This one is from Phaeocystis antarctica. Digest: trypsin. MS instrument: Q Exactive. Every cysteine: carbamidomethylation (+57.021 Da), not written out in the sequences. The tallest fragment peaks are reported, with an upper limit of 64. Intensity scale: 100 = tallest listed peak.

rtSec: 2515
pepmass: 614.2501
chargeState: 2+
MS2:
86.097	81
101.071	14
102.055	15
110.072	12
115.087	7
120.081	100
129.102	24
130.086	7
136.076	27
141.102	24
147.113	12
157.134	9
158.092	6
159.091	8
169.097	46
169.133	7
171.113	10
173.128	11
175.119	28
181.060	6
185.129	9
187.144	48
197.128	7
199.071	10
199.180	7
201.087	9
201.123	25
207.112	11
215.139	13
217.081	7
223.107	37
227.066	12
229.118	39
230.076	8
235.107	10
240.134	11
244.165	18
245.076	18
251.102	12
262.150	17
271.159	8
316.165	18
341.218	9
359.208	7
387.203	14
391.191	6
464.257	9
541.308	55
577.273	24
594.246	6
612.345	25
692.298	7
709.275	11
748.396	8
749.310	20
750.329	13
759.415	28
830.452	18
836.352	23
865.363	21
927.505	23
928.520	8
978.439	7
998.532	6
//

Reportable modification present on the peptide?
No modification to report.

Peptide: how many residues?
Peptide length = 10 residues.

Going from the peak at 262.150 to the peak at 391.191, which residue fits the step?
The observed gap, 129.041, agrees with the residue mass of glutamate (E), 129.043.

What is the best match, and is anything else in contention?
EDFSGDWESR (0.99)

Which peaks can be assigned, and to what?
175.12 y1, 262.15 y2, 391.19 y3, 577.27 y4, 692.30 y5, 836.35 y7, 245.08 b2, 158.09 y1-NH3, 227.07 b2-H2O, 102.06 a1, 217.08 a2, 120.08 F immonium, 159.09 W immonium
Another precursor seems to contribute: VEAPAFAPPATR, charge 2, m/z 613.83; its peaks: 229.12 b2, 541.31 y5, 612.35 y6, 759.42 y7, 830.45 y8, 927.51 y9